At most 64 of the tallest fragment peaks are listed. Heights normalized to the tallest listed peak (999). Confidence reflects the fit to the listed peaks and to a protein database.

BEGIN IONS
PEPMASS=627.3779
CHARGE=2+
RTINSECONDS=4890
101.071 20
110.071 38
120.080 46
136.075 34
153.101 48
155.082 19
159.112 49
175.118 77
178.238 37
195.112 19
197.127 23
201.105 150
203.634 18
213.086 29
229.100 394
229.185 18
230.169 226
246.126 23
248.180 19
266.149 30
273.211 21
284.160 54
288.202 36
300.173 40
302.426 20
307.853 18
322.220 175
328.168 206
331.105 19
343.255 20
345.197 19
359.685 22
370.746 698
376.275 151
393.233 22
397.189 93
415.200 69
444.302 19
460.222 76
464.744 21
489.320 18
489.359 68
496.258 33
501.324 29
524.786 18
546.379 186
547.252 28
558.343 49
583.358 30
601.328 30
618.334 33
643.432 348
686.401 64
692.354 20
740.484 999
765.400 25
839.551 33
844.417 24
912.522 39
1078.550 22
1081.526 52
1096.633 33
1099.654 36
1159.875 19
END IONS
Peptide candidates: {"SVPMVPPGIK[TMT6plex]": "high, 99%"}
Formula: C55[13C]4H101N12[15N]O14S | Theoretical neutral mass: 1252.7416 Da | Error: -0.3 ppm | Matched intensity: 72% | Cleavages seen: 7 of 9 | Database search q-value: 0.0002 | From protein: Lumican (LUM, A0ABI7X631) | Location: 61-70 | Taxon: Felis catus
Explained peaks: internal PG (155.082) | a2 (159.112) | internal PP (195.112) | internal VP (197.127) | internal PM-CO (201.105) | internal PM (229.100) | whole tag (230.169) | b3-H2O (266.149) | b3 (284.160) | internal VPM (328.168) | y5^2+ (370.746) | y1 (376.275) | b4-H2O (397.189) | b4 (415.200) | y2 (489.359) | b5-H2O (496.258) | y3 (546.379) | y4 (643.432) | y5 (740.484) | b8 (765.400) | y6 (839.551)

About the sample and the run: The sample analysed here came from Felis catus. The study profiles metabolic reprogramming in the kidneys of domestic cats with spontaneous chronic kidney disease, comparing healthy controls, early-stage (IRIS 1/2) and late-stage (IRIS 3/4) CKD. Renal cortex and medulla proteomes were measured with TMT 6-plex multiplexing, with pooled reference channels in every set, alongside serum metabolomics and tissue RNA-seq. Sample details: material: kidney cortex. Proteins were proteolysed with trypsin. MS/MS acquired on Orbitrap Fusion Lumos.